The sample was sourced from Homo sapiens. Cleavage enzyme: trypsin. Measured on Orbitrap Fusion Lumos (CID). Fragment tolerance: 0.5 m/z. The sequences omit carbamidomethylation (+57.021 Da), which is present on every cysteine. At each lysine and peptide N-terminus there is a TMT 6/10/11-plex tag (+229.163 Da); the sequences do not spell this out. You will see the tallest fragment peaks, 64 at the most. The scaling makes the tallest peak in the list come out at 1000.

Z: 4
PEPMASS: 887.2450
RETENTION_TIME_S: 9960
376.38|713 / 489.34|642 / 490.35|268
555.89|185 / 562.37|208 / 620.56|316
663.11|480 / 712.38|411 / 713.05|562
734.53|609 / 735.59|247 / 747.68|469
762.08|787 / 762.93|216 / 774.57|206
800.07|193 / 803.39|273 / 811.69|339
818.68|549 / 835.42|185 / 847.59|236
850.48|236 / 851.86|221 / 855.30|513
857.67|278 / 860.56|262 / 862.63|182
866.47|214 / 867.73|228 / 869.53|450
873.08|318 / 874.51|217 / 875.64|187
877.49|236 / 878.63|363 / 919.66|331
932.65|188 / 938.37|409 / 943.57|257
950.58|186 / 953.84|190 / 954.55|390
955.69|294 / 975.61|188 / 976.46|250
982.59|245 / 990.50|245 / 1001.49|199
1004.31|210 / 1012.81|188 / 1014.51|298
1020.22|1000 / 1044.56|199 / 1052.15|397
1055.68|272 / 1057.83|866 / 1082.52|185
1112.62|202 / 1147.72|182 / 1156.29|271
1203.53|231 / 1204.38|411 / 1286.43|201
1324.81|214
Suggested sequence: LDLLAQAGVDVVVLDSSQGNSIFQINMIK - highly likely
Modified residues: only the fixed ones; Elemental formula: C152[13C]8H267N37[15N]2O48S; Share of listed intensity explained: 36%; Cleavages seen: 16 of 28; Species: Homo sapiens; Precursor neutral mass: 3544.951 Da
Explained peaks: 376.38 (y1), 489.34 (y2), 734.53 (y4), 818.68 (b14(2+)), 855.30 (y13(2+)), 747.68 (y11(2+)), 954.55 (b7), 811.69 (y12(2+)), 919.66 (b16(2+)), 620.56 (y3), 955.69 (b7 isotope), 1055.68 (b19(2+)), 1156.29 (b21(2+)), 490.35 (y2 isotope), 735.59 (y4 isotope), 847.59 (y5), 1324.81 (b11), 1112.62 (b20(2+)), 1286.43 (b23(2+)), 975.61 (y6), 1012.81 (y16(2+))